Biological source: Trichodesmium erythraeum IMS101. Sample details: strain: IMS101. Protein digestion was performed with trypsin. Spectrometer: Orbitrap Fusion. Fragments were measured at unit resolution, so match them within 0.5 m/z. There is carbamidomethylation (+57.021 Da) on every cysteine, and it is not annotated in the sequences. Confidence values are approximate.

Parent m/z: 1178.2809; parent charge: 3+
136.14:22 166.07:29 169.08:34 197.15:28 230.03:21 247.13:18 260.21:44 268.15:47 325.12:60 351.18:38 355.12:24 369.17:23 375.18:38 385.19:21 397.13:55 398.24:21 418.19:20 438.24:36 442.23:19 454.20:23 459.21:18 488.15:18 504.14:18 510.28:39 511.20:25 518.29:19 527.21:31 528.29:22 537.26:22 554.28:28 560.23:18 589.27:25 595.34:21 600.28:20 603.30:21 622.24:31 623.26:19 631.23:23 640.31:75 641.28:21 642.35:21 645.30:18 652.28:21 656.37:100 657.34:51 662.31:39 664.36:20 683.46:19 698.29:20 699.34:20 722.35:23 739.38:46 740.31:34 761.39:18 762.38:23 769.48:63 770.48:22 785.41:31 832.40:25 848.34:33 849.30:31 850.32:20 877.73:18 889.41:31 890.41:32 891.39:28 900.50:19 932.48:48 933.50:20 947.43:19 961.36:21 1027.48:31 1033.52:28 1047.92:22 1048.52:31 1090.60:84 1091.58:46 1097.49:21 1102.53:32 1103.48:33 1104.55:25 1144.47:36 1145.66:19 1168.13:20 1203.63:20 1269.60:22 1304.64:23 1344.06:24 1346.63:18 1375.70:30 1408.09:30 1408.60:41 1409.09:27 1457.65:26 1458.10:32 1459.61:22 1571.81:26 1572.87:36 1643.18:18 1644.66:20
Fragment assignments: y2 +LK at 260.21; y3 +D at 375.18; y4 +I at 488.15; y6 +PA at 656.37; y7 +L at 769.48; y8 +Y at 932.48; y9 +T at 1033.52; y10 +G at 1090.60; y11 +I at 1203.63; y12 +T at 1304.64; y13 +A at 1375.70; y15 +PV at 1571.81; b5 at 527.21; b6 +I at 640.31; b7 +V at 739.38; b10 +CGA at 1027.48; b7-NH3 at 722.35; b11-NH3 at 1097.49; a4 or y7^2 at 385.19; immonium Y at 136.14; b6 iso1 at 641.28; y6 iso1 at 657.34; y7 iso1 at 770.48; y8 iso1 at 933.50; y10 iso1 at 1091.58
Shortlist: {"SDPLNIVCGASNATADIYVPVATIGTYLPAIDLK": "90%"}
Modifications: only the fixed ones | Precursor mass error: +1.1 ppm | Matched intensity: 33% | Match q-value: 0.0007 | Species: Trichodesmium erythraeum